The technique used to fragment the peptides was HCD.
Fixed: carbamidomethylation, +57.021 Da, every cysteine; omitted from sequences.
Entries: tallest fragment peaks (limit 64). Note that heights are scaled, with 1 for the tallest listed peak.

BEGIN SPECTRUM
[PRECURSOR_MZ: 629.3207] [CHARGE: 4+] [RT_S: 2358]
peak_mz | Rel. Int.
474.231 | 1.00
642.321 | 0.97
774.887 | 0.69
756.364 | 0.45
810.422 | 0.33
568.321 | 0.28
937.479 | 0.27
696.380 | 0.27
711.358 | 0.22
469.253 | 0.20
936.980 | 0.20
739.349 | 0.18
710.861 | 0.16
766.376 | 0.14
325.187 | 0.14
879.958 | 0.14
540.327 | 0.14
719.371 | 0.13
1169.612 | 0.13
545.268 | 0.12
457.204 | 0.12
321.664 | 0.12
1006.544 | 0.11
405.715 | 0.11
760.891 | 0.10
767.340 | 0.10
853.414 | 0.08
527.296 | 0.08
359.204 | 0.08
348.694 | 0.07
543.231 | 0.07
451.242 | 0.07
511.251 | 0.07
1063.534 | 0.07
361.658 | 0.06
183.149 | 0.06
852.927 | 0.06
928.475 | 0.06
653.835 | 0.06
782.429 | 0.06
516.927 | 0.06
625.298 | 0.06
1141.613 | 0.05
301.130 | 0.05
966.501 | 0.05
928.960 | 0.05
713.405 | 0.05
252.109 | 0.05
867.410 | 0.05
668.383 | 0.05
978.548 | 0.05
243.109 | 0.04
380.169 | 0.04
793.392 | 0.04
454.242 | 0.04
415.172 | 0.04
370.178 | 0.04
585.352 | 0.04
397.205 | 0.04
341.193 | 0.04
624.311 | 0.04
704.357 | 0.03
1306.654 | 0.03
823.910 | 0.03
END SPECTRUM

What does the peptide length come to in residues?
23 residues.

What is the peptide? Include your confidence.
RPAGSVQNPVYHNQPLNPAPSRD (prob. 99%)

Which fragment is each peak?
474.231 → y4
545.268 → y5
642.321 → y6
321.664 → y6++
756.364 → y7
966.501 → y9
852.927 → y15++
469.253 → b5
568.321 → b6
696.380 → b7
348.694 → b7++
810.422 → b8
405.715 → b8++
454.242 → b9++
1006.544 → b10
1169.612 → b11
653.835 → b12++
710.861 → b13++
774.887 → b14++
516.927 → b14+++
879.958 → b16++
936.980 → b17++
457.204 → y4-NH3
624.311 → y6-H2O
625.298 → y6-NH3
451.242 → b5-H2O
793.392 → b8-NH3
397.205 → b8-NH3++
766.376 → b14-NH3++
540.327 → a6
668.383 → a7
782.429 → a8
978.548 → a10
1141.613 → a11
243.109 → internal QN
252.109 → internal HN
301.130 → internal YH
325.187 → internal PLN
341.193 → internal PSR
380.169 → internal HNQ
415.172 → internal YHN
543.231 → internal YHNQ
739.349 → internal PVYHNQ
711.358 → b13++ isotope
937.479 → b17++ isotope

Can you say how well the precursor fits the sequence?
Referenced to the computed m/z of 629.3204, the error is +0.5 ppm.

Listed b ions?
b5, b6, b7, b8, b9, b10, b11, b12, b13, b14, b16 and b17.

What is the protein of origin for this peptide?
Epidermal growth factor receptor (EGFR, P00533), residues 1100 to 1122.

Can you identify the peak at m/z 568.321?
What appears at m/z 568.321 is b6, namely the first 6 residues (RPAGSV), charge 1+.